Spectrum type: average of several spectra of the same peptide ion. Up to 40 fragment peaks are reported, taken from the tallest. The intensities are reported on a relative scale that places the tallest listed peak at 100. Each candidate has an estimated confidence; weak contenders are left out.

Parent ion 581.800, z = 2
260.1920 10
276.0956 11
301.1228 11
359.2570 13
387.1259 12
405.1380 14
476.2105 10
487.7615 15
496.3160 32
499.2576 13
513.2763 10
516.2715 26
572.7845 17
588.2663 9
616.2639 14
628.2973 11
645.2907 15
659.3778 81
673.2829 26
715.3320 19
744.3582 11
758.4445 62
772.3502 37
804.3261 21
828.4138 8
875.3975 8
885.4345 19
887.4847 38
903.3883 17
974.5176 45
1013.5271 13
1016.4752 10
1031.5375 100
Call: MGSEVYHVLK (0.99)
Calculated monoisotopic mass: 1161.5852 Da | Bond coverage: 9 of 9 | Residues whose order the peaks leave open: none
Annotation: 260.1920 [y2]; 359.2570 [y3]; 496.3160 [y4]; 659.3778 [y5]; 758.4445 [y6]; 887.4847 [y7]; 974.5176 [y8]; 487.7615 [y8 2+]; 1031.5375 [y9]; 516.2715 [y9 2+]; 276.0956 [b3]; 405.1380 [b4]; 804.3261 [b7]; 903.3883 [b8]; 1016.4752 [b9]; 1013.5271 [y9-H2O]; 387.1259 [b4-H2O]; 875.3975 [a8]; 572.7845 [parent-H2O 2+]; 301.1228 [int(YH)]; 499.2576 [int(VYHV)]; 513.2763 [int(YHVL)]

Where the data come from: Derived from Zea mays. Dissociation method: CID.